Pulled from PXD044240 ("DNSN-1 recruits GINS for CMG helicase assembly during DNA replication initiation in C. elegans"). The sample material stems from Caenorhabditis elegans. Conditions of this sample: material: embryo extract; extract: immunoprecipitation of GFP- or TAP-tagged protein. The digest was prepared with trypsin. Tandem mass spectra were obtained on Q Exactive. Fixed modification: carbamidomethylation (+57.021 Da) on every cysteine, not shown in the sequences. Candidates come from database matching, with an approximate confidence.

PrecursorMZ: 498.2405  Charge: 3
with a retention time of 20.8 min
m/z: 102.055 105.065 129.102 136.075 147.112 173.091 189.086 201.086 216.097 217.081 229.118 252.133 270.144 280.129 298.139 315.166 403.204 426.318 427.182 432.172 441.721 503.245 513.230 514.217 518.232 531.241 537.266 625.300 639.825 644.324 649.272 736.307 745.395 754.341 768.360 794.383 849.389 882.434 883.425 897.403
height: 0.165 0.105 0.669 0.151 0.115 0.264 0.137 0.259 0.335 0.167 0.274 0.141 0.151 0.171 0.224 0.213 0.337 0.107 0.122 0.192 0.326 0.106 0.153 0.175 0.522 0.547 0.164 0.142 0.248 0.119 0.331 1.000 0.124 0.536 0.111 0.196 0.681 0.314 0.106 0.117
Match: SETNVILSMDNNR (0.99)
Mods: none
Calculated monoisotopic mass: 1491.6988 Da
Precursor mass error: +0.6 ppm
Matched intensity: 50%
Backbone bonds with an ion: 8 of 12
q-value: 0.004
Protein: Keratin, type II cytoskeletal 1 (KRT1, P04264)
Protein's organism: Homo sapiens
Specificity: one end was not made by the enzyme
Fragment ions: 403.204 [y3], 518.232 [y4], 649.272 [y5], 736.307 [y6], 849.389 [y7], 217.081 [b2], 432.172 [b4], 531.241 [b5], 644.324 [b6], 513.230 [b5-H2O], 514.217 [b5-NH3], 189.086 [a2], 503.245 [a5], 216.097 [int TN], 315.166 [int TNV], 102.055 [Imm-E]